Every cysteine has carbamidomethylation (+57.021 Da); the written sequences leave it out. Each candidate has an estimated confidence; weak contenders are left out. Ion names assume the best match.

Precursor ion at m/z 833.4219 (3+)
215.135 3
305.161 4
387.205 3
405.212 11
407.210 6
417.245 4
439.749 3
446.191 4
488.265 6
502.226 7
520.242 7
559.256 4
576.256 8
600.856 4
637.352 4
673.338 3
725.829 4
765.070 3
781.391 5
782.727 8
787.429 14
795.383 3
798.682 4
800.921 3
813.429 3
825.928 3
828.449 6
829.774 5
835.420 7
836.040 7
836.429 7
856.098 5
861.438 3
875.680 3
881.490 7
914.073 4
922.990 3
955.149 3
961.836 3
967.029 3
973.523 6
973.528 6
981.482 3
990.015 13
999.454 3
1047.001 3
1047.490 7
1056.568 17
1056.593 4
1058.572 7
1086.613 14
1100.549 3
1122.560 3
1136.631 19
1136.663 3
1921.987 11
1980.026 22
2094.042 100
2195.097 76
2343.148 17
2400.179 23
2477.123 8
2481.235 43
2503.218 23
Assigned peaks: 1136.631 y11, 637.352 y12++ +H, 881.490 y16++, 1921.987 y17 +C, 990.015 y18++ +G, 2094.042 y19 +N(+0.98), 2195.097 y20 +T, 781.391 y21+++ +F, 405.212 b4, 520.242 b5 +N(+0.98), 981.482 y18-NH3++, 387.205 b4-H2O, 502.226 b5-H2O, 559.256 b6-H2O
Sequences that fit:
* VGFTN(+0.98)GCFDLLHPGHVSLLSQAK | 90%
Theoretical neutral mass: 2497.2424 Da; Matched intensity: 43%; From protein: Bifunctional protein HldE (hldE, Q9A2C5); Stretches of unproven order: V1-G2, F8-L11, P13-K23

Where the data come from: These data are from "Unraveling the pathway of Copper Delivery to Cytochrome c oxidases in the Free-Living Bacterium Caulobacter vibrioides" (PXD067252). Organism: Caulobacter vibrioides NA1000. Conditions of this sample: strain: NA1000; material: whole cells. Proteins were subjected to digestion with trypsin. Tandem mass spectra were obtained on timsTOF Pro.